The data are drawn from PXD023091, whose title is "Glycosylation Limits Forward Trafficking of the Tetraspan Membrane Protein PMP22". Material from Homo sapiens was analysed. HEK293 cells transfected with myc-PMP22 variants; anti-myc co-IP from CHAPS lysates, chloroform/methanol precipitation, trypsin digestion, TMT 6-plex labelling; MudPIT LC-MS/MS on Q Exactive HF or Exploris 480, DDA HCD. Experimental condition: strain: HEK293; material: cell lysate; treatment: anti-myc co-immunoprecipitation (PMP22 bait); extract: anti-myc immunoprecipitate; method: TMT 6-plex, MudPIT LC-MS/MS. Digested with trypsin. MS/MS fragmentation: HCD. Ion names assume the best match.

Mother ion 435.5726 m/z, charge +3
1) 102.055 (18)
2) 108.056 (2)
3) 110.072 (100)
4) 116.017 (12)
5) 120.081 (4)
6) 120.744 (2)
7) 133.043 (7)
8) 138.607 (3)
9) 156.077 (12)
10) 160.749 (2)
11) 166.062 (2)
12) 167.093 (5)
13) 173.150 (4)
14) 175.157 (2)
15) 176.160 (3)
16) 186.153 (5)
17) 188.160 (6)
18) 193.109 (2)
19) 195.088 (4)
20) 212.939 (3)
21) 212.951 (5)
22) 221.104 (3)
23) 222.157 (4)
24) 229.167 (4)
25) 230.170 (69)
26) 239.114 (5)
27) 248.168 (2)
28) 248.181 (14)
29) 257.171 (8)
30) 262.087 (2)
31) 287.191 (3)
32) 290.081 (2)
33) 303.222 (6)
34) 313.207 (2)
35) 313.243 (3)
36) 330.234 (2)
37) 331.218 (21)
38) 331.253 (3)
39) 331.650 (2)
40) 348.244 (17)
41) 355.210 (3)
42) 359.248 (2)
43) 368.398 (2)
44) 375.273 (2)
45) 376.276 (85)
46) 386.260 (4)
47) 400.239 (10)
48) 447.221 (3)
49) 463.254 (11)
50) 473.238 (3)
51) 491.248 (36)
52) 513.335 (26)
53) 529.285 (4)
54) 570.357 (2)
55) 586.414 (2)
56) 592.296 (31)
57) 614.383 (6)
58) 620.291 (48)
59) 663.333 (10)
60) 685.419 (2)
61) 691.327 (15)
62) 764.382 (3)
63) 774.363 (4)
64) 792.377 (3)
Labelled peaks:
ion	m/z
immonium E	102.06
immonium H	110.07
internal-TH-H2O	221.10
intact tag	230.17
internal-TH	239.11
y2++	257.17
y1-NH3	359.25
y1	376.28
y5++	400.24
y2	513.34
a3	592.30
y3	614.38
b3	620.29
a4	663.33
y4	685.42
b4	691.33
a5	764.38
b5-H2O	774.36
b5	792.38
Assignment: (tmt)-M(ox)ENATHK(tmt), medium, 75%